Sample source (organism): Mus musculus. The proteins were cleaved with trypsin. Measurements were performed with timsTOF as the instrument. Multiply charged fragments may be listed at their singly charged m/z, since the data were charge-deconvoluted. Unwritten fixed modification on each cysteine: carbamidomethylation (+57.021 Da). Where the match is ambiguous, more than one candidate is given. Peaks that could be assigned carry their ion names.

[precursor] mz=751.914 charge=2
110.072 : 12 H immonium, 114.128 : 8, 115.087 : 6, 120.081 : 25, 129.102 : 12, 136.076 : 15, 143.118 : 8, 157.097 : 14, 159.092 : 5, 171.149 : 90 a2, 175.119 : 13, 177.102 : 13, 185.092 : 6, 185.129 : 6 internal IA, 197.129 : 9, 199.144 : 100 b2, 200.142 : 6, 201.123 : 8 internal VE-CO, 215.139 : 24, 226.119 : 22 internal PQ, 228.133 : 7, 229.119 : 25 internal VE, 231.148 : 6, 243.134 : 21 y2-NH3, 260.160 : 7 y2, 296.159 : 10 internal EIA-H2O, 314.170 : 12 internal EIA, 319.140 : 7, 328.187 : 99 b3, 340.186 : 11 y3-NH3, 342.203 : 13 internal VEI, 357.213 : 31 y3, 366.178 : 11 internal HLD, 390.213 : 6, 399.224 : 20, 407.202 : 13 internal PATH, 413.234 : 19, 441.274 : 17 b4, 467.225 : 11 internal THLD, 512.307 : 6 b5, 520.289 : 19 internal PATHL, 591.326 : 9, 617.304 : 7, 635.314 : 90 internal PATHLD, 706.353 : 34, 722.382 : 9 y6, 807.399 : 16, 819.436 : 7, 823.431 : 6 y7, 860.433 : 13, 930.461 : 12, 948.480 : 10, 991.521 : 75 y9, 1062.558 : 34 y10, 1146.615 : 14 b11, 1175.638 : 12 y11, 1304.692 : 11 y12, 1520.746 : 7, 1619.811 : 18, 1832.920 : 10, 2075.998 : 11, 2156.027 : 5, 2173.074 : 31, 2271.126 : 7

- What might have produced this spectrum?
  VVEIAPATHLDPQL [0.99]

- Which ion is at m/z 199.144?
  The ion b2 accounts for m/z 199.144: the first 2 residues (VV), charge 1+.